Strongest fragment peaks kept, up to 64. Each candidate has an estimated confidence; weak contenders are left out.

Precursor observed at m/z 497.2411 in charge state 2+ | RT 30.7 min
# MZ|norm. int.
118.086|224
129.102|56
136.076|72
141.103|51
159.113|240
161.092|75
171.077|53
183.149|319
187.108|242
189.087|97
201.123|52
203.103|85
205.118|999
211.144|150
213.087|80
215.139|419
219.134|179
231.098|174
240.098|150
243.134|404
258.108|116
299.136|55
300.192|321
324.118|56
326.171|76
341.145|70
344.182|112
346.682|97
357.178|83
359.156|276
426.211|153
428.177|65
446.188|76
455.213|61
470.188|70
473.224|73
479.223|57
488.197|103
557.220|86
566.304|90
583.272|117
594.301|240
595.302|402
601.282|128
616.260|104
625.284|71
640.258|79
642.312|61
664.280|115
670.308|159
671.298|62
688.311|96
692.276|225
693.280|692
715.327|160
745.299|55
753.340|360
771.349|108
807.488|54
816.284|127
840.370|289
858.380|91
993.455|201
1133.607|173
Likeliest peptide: IETEQSTSV (0.99)
PTMs: none | Calculated monoisotopic mass: 992.4662 Da | Precursor mass error: +1.4 ppm | Cleavages seen: 7 of 8 | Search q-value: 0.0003 | Protein match: Signal-transducing adaptor protein 1 (STAP1, Q9ULZ2) | Position in protein: 150-158 | Taxon: Homo sapiens | Residues whose order the peaks leave open: I1-E2
Marked peaks:
118.086 y1
187.108 y2-H2O
205.118 y2
215.139 a2
243.134 b2
326.171 b3-H2O
341.145 int(TEQ-H2O)
344.182 b3
359.156 int(TEQ)
446.188 int(TEQS)
455.213 b4-H2O
473.224 b4
488.197 int(ETEQ)
583.272 b5-H2O
601.282 b5
670.308 b6-H2O
688.311 b6
771.349 b7-H2O
858.380 b8-H2O

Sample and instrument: The sample material stems from Homo sapiens. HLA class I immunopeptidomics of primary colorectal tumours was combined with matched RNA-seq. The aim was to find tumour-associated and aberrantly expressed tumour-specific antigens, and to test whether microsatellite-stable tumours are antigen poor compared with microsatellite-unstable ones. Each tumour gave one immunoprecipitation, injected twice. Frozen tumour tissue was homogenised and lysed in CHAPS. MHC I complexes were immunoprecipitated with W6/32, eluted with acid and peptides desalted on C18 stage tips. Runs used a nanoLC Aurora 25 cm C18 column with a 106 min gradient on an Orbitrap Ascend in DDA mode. Sample details: material: primary tumor tissue (large intestine); clinical group: mucinous adenocarcinoma; extract: HLA class I peptides (W6/32 immunoprecipitation). No protease digestion was performed before the peptides were measured. Mass spectrometer used: Orbitrap Ascend.